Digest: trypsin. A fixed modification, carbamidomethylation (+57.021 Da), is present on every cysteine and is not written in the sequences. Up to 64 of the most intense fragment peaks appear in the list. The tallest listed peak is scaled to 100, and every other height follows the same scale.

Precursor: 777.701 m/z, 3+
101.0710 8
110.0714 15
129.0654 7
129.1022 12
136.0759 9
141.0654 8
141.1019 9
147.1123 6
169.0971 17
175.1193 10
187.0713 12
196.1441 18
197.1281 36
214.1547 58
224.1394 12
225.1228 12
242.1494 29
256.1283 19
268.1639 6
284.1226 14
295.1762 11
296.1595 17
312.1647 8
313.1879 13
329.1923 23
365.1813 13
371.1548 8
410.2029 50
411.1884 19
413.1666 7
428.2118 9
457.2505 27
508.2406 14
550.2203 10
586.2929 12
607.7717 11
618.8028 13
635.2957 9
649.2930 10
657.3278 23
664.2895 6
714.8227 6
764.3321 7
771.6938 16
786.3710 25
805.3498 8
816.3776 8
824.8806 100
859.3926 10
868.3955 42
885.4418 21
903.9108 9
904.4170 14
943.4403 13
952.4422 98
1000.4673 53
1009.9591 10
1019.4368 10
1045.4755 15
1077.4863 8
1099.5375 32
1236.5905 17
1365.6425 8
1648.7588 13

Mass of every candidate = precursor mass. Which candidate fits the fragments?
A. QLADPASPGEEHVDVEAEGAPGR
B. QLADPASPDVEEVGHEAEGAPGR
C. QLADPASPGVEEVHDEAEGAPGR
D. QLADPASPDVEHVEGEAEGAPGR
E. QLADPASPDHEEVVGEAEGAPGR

It is A, QLADPASPGEEHVDVEAEGAPGR. b and y ions matched in the spectrum: 22 for A, 16 for B, 16 for C, 16 for D and 16 for E.

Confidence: confident, 99%
Peaks accounted for: 175.1193 y1 | 329.1923 y3 | 457.2505 y5 | 586.2929 y6 | 657.3278 y7 | 786.3710 y8 | 885.4418 y9 | 1000.4673 y10 | 1099.5375 y11 | 1236.5905 y12 | 618.8028 y12^2 | 1365.6425 y13 | 1648.7588 y16 | 824.8806 y16^2 | 868.3955 y17^2 | 903.9108 y18^2 | 952.4422 y19^2 | 1009.9591 y20^2 | 1045.4755 y21^2 | 242.1494 b2 | 313.1879 b3 | 428.2118 b4 | 312.1647 y3-NH3 | 816.3776 y16-NH3^2 | 859.3926 y17-H2O^2 | 943.4403 y19-H2O^2 | 224.1394 b2-H2O | 225.1228 b2-NH3 | 295.1762 b3-H2O | 296.1595 b3-NH3 | 410.2029 b4-H2O | 411.1884 b4-NH3 | 508.2406 b5-NH3 | 1077.4863 b11-H2O | 607.7717 b12-H2O^2 | 714.8227 b14-H2O^2 | 101.0710 a1 | 214.1547 a2 | 771.6938 prec-H2O^3 | 129.0654 internal-GA | 141.1019 internal-PA-CO | 169.0971 internal-PA | 187.0713 internal-AD | 256.1283 internal-PAS | 284.1226 internal-ADP | 371.1548 internal-DPAS | 413.1666 internal-PGEE | 649.2930 internal-PGEEHV | 110.0714 Imm-H | 904.4170 y18^2 M+1